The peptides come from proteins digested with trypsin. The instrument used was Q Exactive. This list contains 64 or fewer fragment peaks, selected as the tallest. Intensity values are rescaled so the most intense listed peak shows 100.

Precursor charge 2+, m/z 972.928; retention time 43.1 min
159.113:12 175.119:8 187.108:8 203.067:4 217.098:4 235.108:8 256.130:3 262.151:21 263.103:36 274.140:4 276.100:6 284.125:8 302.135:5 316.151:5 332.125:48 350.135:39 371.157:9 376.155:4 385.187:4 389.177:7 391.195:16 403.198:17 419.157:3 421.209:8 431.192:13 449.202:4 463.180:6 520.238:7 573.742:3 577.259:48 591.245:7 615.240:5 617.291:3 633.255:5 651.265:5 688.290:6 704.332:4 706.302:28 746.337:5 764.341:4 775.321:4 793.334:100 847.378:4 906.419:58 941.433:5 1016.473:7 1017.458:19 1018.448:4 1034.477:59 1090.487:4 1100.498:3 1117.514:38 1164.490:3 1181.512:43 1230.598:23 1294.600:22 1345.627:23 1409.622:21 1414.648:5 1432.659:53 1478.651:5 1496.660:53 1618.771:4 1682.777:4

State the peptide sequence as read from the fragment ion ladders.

The 2+ precursor at m/z 972.928 corresponds to a neutral mass of 1943.841 Da.

Starting from water plus a proton (19.018), the y series reads from the C-terminus:
y1 175.119: +156.101 = R
y2 262.151: +87.032 = S
y3 391.195: +129.044 = E
y4 520.238: +129.043 = E
y5 577.259: +57.021 = G
y6 706.302: +129.043 = E
y7 793.334: +87.032 = S
y8 906.419: +113.085 = L/I
y9 1034.477: +128.058 = Q
y10 1181.512: +147.035 = M(+15.99)
y11 1294.600: +113.088 = L/I
y12 1409.622: +115.022 = D
y13 1496.660: +87.038 = S
The gap from the last y ion to the whole peptide (MH+) is 448.19, which corresponds to unidentified residues

Take a proton (1.007) as the start and read the b series from the N-terminus:
b2 263.103: +262.096 = a mass that would fit D + F, or M + M
b3 350.135: +87.032 = S
b4 449.202: +99.067 = V
b6 651.265: +202.063 = a mass that would fit A + M, or D + S
b7 764.341: +113.076 = L/I

From these steps alone: (262.096 Da)SVSDLM(ox)QLSEGEESR. L is written for L/I.

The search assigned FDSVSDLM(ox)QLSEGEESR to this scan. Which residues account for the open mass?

The gap of 262.096 is FD, calculated 262.095.
Its calculated mass is 1943.842 Da, and the precursor gives 1943.841.

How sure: 0.99
Fragment annotation: internal-SV-CO (159.113); y1 (175.119); internal-SV (187.108); internal-DS (203.067); a2 (235.108); internal-SVS-H2O (256.130); y2 (262.151); b2 (263.103); internal-SVS (274.140); internal-M(ox)Q (276.100); internal-DSV-H2O (284.125); internal-DSV (302.135); internal-SDL (316.151); b3-H2O (332.125); b3 (350.135); internal-DLM(ox) (376.155); y3 (391.195); a4 (421.209); b4-H2O (431.192); b4 (449.202); y4 (520.238); y5 (577.259); b6-H2O (633.255); b6 (651.265); y6-H2O (688.290); y6 (706.302); b7-H2O (746.337); b7 (764.341); y7-H2O (775.321); y7 (793.334); y8 (906.419); y9-H2O (1016.473); y9-NH3 (1017.458); y9 (1034.477); y10-CH4SO (1117.514); y10-NH3 (1164.490); y10 (1181.512); y11-CH4SO (1230.598); y11 (1294.600); y12-CH4SO (1345.627); y12 (1409.622); y13-CH4SO (1432.659); y13-H2O (1478.651); y13 (1496.660)